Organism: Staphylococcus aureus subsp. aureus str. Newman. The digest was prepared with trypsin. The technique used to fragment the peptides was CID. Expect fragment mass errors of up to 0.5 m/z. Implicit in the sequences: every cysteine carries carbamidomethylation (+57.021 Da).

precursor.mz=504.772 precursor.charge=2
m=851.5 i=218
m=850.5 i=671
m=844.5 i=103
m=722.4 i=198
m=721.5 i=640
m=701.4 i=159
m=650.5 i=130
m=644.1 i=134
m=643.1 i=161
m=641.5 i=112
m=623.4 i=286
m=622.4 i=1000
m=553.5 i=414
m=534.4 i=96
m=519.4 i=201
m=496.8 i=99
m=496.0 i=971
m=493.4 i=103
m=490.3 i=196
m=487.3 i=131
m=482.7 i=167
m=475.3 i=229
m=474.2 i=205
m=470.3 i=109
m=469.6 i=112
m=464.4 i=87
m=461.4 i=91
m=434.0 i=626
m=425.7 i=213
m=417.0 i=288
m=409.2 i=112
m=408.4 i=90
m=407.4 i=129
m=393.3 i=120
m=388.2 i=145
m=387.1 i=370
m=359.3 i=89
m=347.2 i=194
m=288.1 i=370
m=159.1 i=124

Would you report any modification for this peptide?
None.

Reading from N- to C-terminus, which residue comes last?
Lysine, i.e. K.

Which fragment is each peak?
b2 = 159.1, b3 = 288.1, y3 = 347.2, b4 = 387.1, y8 2+ = 461.4, y4 = 475.3, precursor-H2O 2+ = 496.0, b5 = 534.4, y5 = 622.4, y5 M+1 = 623.4, y6 = 721.5, y6 M+1 = 722.4, b8-H2O = 844.5, y7 = 850.5, y7 M+1 = 851.5

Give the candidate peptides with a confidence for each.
{"SAEVFQTVK": "99%"}